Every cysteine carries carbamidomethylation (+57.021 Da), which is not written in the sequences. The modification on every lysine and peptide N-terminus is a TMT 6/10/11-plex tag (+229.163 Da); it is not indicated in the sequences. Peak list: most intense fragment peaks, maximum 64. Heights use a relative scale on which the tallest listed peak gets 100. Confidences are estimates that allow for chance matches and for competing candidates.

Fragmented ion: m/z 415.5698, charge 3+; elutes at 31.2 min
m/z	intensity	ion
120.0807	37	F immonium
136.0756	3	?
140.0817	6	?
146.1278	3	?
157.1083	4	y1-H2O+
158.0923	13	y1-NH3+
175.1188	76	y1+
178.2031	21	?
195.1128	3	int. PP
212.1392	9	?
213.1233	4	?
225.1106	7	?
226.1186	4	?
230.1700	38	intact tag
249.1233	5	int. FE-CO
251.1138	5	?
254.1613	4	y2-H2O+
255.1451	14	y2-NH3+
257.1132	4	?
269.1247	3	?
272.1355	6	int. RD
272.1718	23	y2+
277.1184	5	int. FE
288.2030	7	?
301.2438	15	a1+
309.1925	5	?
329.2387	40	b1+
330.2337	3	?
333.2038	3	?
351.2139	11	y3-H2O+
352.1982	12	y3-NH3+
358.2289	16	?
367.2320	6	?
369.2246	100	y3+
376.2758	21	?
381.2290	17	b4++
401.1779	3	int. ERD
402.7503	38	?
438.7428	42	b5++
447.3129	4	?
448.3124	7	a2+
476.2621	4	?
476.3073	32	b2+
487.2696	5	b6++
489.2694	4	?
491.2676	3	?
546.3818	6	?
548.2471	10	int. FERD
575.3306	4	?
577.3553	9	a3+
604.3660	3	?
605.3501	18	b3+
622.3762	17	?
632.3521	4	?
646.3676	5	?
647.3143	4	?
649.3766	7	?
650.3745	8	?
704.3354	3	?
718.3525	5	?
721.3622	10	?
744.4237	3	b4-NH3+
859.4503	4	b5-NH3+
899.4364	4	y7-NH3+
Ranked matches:
- VFERDPPR, near certain
Mods: only the fixed ones
Elemental formula: C53[13C]4H90N15[15N]O15
Monoisotopic mass: 1243.6876 Da
Mass error: -0.0 ppm
Share of listed intensity explained: 69%
Protein match: Vascular non-inflammatory molecule 3 (Vnn3, Q9QZ25)
Taxon: Mus musculus
Observed mass: 1243.688 Da

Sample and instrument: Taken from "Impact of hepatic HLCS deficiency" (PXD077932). Sample from Mus musculus. The proteins had been digested by trypsin. Spectra from Orbitrap Fusion Lumos, fragmentation method HCD.